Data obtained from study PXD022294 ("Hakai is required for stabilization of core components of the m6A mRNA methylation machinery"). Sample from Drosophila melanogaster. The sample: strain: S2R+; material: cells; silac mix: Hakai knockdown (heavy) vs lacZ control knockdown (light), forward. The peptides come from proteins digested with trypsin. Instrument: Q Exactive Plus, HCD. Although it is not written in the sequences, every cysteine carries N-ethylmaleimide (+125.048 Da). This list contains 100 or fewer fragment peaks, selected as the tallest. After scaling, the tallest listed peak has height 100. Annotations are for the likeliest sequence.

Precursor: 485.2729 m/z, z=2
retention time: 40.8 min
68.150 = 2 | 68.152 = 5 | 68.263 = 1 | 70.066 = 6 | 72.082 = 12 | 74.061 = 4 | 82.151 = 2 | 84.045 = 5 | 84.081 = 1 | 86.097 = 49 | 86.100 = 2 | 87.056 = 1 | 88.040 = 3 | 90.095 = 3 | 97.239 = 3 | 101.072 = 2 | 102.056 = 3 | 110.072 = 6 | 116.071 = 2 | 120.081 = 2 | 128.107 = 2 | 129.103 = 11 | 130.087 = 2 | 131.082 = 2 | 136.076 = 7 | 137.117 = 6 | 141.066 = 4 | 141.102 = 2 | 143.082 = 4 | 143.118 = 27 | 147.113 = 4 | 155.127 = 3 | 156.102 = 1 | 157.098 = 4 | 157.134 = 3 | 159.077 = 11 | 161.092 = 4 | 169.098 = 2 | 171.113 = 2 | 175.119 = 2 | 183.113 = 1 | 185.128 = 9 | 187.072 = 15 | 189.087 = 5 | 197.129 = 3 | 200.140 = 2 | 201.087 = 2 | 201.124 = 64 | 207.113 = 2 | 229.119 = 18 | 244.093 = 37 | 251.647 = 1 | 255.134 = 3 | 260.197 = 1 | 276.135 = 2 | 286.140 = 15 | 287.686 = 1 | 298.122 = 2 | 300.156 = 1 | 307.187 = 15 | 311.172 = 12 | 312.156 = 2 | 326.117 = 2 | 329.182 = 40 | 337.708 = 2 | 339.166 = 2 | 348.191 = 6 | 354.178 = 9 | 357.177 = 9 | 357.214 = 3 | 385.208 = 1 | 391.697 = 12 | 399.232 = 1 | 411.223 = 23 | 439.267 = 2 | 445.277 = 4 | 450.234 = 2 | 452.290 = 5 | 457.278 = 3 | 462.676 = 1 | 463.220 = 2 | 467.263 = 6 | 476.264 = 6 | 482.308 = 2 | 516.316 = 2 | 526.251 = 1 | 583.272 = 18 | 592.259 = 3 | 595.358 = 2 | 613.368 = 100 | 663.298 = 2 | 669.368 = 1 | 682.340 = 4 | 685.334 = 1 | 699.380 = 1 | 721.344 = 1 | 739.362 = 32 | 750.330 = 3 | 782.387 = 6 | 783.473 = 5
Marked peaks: y(1) +K = 147.113, y(2) +I = 260.197, y(4) +GQ = 445.277, y(5) +A = 516.316, y(6) +P = 613.368, y(6)^2+ = 307.187, y(8) +GI = 783.473, b(2) +GE = 187.072, b(3) +G = 244.093, b(4) +I = 357.177, y(1)-H2O = 129.103, y(1)-NH3 = 130.087, b(4)-H2O = 339.166, a(2) = 159.077, a(4) = 329.182, precursor-H2O^2+ = 476.264, internal EGI = 300.156, internal PAGQ = 354.178, internal PAGQI = 467.263, imm P = 70.066, imm E-H2O = 84.045, imm K-NH3 = 84.081, imm L/I = 86.097, imm Q = 101.072, imm E = 102.056
Plausible peptides:
1. GEGIPAGQIK - 99%
Modifications: none; Elemental formula: C42H72N12O14; Calculated mass: 968.5291 Da; Matched intensity: 46%; Cleavages seen: 7 of 9; Protein match: Ligatin (eIF2D, Q9GU72); Location: 394-403; Precursor neutral mass: 968.531 Da; Order taken from the database: G1-E2, G7-Q8